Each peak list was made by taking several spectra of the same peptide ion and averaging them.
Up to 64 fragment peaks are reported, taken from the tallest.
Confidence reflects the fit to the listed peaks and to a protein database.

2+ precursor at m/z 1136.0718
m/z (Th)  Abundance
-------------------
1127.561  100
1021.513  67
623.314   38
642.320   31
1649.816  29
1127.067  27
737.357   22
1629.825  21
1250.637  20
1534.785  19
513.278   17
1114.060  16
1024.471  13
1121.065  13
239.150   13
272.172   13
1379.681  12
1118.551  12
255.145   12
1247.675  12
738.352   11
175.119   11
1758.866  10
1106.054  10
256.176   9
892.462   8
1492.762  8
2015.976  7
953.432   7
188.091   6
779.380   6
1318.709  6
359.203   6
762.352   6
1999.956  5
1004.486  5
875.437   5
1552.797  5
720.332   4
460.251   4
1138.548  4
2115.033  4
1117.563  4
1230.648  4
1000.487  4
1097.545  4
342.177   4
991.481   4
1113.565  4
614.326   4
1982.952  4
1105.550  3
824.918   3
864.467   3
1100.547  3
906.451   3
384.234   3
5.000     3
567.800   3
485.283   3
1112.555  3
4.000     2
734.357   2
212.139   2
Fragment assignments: y1 (175.12) | b2-17 (239.15) | y2-17 (255.15) | b2 (256.18) | y2 (272.17) | y3-17 (342.18) | y3 (359.20) | b3 (384.23) | y4 (460.25) | a4 (485.28) | b4 (513.28) | b9^2 (567.80) | a5 (614.33) | y5 (623.31) | b5 (642.32) | y6-17 (720.33) | y6 (737.36) | y6+i (738.35) | b6-17 (762.35) | b6 (779.38) | b14^2 (824.92) | a7 (864.47) | b7-17 (875.44) | b7 (892.46) | b15^2 (906.45) | y8 (953.43) | b17-18^2 (991.48) | b17^2 (1000.49) | b8-17 (1004.49) | b8 (1021.51) | y9 (1024.47) | b9-17 (1117.56) | precursor-18^2 (1127.07) | precursor-17^2 (1127.56) | b10-17 (1230.65) | b10 (1247.68) | y11 (1250.64) | b11 (1318.71) | y12 (1379.68) | y13 (1492.76) | b13 (1534.79) | y14 (1629.83) | y15 (1758.87) | b17-17 (1982.95) | b17 (1999.96) | y17 (2015.98)
Suggested sequence: VRQEEHIELIASENYTSPR 0.99
Modifications: none
Explained intensity: 83%
Protein: Serine hydroxymethyltransferase (glyA, P0A825)
Residues: 24-42

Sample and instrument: Derived from Escherichia coli. Ions fragmented via HCD.